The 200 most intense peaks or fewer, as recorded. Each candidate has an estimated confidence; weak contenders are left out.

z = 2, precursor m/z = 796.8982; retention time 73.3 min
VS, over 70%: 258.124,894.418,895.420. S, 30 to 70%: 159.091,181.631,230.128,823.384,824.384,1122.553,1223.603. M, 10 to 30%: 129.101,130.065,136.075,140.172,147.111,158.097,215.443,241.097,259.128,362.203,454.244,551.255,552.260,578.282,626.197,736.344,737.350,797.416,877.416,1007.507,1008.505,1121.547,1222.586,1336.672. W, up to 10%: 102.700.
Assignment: WALTNIASGTSENTK
Match confidence: confident
Next best: -
Mods: none | Calculated monoisotopic mass: 1591.7842 Da | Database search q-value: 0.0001 | Precursor neutral mass: 1591.782 Da
Fragment annotation:
mz,ion
129.101,y1-H2O
147.111,y1
159.091,Imm-W
230.128,a2
258.124,b2
259.128,b2 isotope
362.203,y3
454.244,b4-H2O
578.282,y5
736.344,y7
737.350,y7 isotope
823.384,y8
824.384,y8 isotope
894.418,y9
895.420,y9 isotope
1007.507,y10
1008.505,y10 isotope
1121.547,y11
1222.586,y12

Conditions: Origin (species): Arabidopsis thaliana. Conditions of this sample: genotype: DCS1 overexpression (YFP tag); treatment: immunoprecipitation bait DCS1 (YFP tag). Protein cleavage by trypsin. MS/MS on Orbitrap Fusion, fragmentation by HCD.